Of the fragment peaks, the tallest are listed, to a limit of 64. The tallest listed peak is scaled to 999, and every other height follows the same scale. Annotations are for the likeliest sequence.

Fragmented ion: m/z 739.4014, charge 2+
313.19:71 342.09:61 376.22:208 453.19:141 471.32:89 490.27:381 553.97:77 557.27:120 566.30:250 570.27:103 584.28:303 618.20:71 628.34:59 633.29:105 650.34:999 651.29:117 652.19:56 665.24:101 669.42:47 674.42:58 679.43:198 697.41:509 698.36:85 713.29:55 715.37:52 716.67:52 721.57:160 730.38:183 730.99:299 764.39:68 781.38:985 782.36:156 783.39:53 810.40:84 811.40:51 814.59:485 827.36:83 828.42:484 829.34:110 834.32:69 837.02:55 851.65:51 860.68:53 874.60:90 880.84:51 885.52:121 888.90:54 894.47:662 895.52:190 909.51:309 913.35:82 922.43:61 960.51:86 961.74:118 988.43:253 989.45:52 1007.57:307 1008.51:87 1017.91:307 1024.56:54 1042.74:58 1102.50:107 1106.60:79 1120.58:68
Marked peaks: 376.22 [y1], 490.27 [y2], 650.34 [y3], 781.38 [y4], 894.47 [y5], 1007.57 [y6], 1106.60 [y7], 553.97 [y7++], 471.32 [b4], 584.28 [b5], 697.41 [b6], 828.42 [b7], 988.43 [b8], 1102.50 [b9], 633.29 [y3-NH3], 764.39 [y4-NH3], 453.19 [b4-H2O], 566.30 [b5-H2O], 679.43 [b6-H2O], 810.40 [b7-H2O], 669.42 [a6], 960.51 [a8], 730.38 [precursor-H2O++], 651.29 [y3 isotope], 698.36 [b6 isotope], 782.36 [y4 isotope], 811.40 [b7-H2O isotope], 829.34 [b7 isotope], 895.52 [y5 isotope], 989.45 [b8 isotope], 1008.51 [y6 isotope]
ID: ELEVLLMC[Carbamidomethyl]NK[TMT6plex], secure
PTMs: carbamidomethylation on C8 and a TMT 6/10/11-plex tag on K10; Formula: C61[13C]4H113N14[15N]O19S2; Calculated mass: 1476.7883 Da; Explained intensity: 68%; Bonds covered: 7 of 9; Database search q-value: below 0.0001; Protein: Large ribosomal subunit protein eL32 (RPL32, P62910); Location: 84-93; Taxon: Homo sapiens; Measured neutral mass: 1476.788 Da; Residues whose order the peaks leave open: E1-E3

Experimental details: Organism: Homo sapiens. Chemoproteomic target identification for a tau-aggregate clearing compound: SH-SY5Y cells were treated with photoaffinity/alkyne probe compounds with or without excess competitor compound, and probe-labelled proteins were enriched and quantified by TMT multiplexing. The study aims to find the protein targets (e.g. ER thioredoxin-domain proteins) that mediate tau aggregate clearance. The protease here was trypsin. Data were collected with CID fragmentation on Orbitrap Fusion Lumos. Fragment tolerance: 0.5 m/z.